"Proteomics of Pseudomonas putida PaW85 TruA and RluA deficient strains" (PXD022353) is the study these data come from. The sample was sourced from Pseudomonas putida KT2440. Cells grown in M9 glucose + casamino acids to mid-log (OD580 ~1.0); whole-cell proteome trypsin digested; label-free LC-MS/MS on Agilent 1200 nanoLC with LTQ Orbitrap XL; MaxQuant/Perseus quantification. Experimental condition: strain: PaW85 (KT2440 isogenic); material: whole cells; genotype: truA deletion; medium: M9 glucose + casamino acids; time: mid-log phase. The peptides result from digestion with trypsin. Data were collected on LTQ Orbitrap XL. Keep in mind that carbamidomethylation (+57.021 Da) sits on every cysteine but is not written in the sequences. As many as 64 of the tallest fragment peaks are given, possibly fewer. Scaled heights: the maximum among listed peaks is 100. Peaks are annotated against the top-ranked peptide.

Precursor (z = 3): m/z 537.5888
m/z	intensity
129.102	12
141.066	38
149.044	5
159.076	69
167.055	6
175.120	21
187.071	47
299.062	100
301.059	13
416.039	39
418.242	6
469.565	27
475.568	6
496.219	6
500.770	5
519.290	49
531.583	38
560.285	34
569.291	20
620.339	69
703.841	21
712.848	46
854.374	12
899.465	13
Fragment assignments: {"175.120": "y1", "418.242": "y4", "519.290": "y5", "620.339": "y6", "899.465": "y9", "500.770": "y10++", "569.291": "y11++", "712.848": "y14++", "475.568": "y14+++", "187.071": "b2", "854.374": "b9", "496.219": "b10++", "560.285": "y11-H2O++", "703.841": "y14-H2O++", "159.076": "a2", "531.583": "prec-H2O+++"}
Candidate: GESAEHTAAHTTATAR 99%
Cleavages seen: 9 of 15
Neutral mass: 1609.745 Da
Stretches of unproven order: G1-E2, S3-E5, A13-A15